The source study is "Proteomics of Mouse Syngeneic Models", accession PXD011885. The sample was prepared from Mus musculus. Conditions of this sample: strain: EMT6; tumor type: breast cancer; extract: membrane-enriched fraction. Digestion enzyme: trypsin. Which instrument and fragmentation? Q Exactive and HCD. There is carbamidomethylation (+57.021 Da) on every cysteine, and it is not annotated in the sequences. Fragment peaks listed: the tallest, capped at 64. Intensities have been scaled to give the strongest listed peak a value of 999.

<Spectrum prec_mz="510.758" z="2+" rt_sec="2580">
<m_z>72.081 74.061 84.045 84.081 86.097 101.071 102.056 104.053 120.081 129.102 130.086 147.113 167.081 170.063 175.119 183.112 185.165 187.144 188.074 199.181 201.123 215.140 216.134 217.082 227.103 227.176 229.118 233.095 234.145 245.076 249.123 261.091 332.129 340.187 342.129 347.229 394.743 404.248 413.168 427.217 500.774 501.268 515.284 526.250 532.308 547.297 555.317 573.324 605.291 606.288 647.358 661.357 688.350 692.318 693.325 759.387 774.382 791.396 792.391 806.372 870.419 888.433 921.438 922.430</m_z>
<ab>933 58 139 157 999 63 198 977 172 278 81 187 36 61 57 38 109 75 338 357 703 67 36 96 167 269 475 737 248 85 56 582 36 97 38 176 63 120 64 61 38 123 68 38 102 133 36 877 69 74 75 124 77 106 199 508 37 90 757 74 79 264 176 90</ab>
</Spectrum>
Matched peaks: 72.081 -> imm(V), 84.045 -> imm(E-H2O), 84.081 -> imm(K-NH3), 86.097 -> imm(L/I), 101.071 -> imm(Q), 102.056 -> imm(E), 104.053 -> imm(M), 129.102 -> y1-H2O, 130.086 -> y1-NH3, 147.113 -> y1, 201.123 -> a2, 216.134 -> y2-H2O, 229.118 -> b2, 233.095 -> int(EM-CO), 234.145 -> y2, 261.091 -> int(EM), 347.229 -> y3, 404.248 -> y4, 515.284 -> y5-NH3, 532.308 -> y5, 661.357 -> y6, 774.382 -> y7-H2O, 792.391 -> y7, 921.438 -> y8
Match: VEMEQGLSK (prob. 99%)
Modified residues: none
Intensity explained: 61%
Backbone bonds with an ion: 8 of 8
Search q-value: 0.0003
Source protein: Hexokinase-2 (Hk2, O08528)
Protein's organism: Mus musculus
Order not shown by the fragments: none